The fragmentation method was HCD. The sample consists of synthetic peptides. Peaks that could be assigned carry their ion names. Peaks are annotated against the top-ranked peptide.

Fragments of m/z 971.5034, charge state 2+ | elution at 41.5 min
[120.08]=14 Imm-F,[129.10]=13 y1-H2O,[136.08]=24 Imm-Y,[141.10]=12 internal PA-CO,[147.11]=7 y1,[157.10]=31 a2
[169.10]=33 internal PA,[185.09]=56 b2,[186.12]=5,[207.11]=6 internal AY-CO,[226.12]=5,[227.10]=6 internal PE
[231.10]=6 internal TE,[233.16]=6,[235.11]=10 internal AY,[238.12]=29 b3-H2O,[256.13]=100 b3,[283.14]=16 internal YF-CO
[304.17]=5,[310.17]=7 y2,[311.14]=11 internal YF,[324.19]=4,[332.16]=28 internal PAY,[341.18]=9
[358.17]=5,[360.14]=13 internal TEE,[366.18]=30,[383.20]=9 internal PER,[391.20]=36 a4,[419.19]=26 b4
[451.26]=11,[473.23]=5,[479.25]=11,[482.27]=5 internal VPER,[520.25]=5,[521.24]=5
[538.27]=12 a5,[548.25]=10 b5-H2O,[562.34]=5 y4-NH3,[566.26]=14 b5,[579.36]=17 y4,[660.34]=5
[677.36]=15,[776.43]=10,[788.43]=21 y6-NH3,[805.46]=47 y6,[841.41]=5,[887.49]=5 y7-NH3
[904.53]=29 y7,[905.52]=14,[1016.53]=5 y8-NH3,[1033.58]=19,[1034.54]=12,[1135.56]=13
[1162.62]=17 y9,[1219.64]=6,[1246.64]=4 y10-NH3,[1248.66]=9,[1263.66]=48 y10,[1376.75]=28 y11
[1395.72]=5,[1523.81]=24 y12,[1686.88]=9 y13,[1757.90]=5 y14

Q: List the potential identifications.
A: SPAYFITEEVPERIYK
Reliability: 0.99